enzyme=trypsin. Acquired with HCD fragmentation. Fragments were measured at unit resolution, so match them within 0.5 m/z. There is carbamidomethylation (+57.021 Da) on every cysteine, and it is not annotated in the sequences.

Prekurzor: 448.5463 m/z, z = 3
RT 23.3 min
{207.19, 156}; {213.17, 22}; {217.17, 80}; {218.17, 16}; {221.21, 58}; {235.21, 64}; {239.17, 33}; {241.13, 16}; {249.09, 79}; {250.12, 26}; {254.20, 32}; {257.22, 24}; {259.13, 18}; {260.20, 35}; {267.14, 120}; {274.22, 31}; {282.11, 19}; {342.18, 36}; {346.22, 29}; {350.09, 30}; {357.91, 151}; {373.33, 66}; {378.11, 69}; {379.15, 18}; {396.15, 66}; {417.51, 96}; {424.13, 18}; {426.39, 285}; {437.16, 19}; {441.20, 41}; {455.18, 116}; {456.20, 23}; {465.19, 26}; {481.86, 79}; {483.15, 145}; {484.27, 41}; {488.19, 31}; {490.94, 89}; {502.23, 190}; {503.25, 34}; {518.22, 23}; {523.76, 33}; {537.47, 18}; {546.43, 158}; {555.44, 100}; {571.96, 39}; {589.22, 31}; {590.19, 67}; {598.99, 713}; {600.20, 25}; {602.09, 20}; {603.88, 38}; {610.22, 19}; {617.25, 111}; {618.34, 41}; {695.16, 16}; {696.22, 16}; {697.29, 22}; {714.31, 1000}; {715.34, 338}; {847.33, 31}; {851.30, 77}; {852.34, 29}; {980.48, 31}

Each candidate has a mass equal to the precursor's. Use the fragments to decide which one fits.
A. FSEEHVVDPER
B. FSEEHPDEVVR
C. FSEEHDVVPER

B fits best.

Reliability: 0.99
Peak identities: y2 274.22 | y3 373.33 | y4 502.23 | y5 617.25 | y6 714.31 | y6²⁺ 357.91 | y7 851.30 | y7²⁺ 426.39 | y8 980.48 | y8²⁺ 490.94 | y9²⁺ 555.44 | y10²⁺ 598.99 | y6-NH3 697.29 | y9-H2O²⁺ 546.43 | a2 207.19 | y7-H2O²⁺ or y7-NH3²⁺ 417.51 | y4 iso1 503.25 | y5 iso1 618.34 | y6 iso1 715.34 | y7 iso1 852.34